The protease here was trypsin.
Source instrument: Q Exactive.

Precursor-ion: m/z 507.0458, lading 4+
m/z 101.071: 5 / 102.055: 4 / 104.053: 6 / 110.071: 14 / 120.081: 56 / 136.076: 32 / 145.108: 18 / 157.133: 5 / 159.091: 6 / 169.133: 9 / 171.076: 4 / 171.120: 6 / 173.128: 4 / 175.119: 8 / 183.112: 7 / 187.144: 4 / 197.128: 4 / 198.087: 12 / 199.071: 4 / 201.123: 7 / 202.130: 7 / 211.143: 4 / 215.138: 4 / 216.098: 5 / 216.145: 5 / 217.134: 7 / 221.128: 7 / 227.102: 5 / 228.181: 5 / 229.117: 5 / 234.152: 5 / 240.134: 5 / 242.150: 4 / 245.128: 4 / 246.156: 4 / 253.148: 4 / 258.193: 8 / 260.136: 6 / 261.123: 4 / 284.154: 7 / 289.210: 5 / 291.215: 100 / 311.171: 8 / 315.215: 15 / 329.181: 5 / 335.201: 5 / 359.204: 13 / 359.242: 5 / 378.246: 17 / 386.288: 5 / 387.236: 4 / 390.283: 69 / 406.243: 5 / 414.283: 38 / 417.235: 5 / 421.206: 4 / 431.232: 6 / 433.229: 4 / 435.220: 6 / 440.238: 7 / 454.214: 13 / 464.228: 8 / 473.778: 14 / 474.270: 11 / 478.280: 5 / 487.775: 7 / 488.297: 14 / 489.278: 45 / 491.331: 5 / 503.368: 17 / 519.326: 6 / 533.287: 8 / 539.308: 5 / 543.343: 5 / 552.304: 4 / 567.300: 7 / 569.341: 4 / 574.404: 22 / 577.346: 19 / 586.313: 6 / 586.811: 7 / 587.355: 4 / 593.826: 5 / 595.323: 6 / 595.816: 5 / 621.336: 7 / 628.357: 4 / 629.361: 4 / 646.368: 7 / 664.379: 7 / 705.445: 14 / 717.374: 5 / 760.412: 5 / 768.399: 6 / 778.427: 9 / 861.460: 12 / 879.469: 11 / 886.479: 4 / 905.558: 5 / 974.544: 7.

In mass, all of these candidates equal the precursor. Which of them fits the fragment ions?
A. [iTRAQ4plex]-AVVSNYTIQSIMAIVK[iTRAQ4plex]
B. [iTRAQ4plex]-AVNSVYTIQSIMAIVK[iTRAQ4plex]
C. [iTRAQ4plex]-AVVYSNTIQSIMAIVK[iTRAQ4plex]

Candidate C.

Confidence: 0.99
Assigned peaks:
m/z 291.215: y1 +K[iTRAQ4plex]
m/z 390.283: y2 +V
m/z 503.368: y3 +I
m/z 574.404: y4 +A
m/z 705.445: y5 +M
m/z 905.558: y7 +SI
m/z 216.145: b1 +[iTRAQ4plex]-A
m/z 315.215: b2 +V
m/z 414.283: b3 +V
m/z 577.346: b4 +Y
m/z 664.379: b5 +S
m/z 778.427: b6 +N
m/z 879.469: b7 +T
m/z 646.368: b5-H2O
m/z 760.412: b6-H2O
m/z 861.460: b7-H2O
m/z 974.544: b8-H2O
m/z 386.288: a3
m/z 173.128: SI-CO internal
m/z 183.112: SI-H2O internal
m/z 187.144: TI-CO internal
m/z 197.128: TI-H2O internal
m/z 198.087: NT-H2O internal
m/z 201.123: SI internal
m/z 215.138: TI internal
m/z 216.098: NT internal
m/z 242.150: IQ internal
m/z 311.171: NTI-H2O internal
m/z 329.181: NTI internal
m/z 101.071: immonium Q
m/z 104.053: immonium M
m/z 136.076: immonium Y
m/z 145.108: whole tag